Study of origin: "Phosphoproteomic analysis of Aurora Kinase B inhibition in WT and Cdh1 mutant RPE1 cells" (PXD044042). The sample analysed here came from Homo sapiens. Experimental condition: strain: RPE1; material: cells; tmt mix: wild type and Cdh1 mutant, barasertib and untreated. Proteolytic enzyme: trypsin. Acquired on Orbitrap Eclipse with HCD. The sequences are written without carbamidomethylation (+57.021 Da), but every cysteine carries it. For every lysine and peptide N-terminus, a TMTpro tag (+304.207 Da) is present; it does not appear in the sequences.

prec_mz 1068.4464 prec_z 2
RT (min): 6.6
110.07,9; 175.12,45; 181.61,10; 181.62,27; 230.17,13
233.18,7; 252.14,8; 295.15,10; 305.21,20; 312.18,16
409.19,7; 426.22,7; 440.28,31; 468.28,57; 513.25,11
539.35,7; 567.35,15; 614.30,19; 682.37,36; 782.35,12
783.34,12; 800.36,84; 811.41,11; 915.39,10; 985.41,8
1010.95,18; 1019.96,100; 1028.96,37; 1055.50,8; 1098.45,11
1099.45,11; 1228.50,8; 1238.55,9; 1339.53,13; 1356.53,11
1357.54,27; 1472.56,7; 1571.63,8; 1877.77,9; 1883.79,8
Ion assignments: y1 175.12, y2 312.18, y3 426.22, y4 513.25, y5 614.30, y7 800.36, y8 915.39, b1 468.28, b2 567.35, b3 682.37, b4 811.41, y2-NH3 295.15, y3-NH3 409.19, y7-H2O 782.35, y7-NH3 783.34, y10-H3PO4 1098.45, y12-H3PO4 1356.53, b8-H3PO4 1238.55, a1 440.28, a2 539.35, imm. H 110.07, intact tag 305.21, y10-H3PO4 isotope 1099.45
Best match: YVDEENS[Phospho]DGETSNHR (secure)
Modified residues: phosphorylation on S7
Chemical formula: C77[13C]7H128N23[15N]2O38P
Calculated monoisotopic mass: 2134.8765 Da
Precursor error: +0.8 ppm
Bonds covered: 11 of 14
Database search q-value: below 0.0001
Source protein: Protein KRI1 homolog (KRI1, Q8N9T8)
Location: 130-144
Protein's organism: Homo sapiens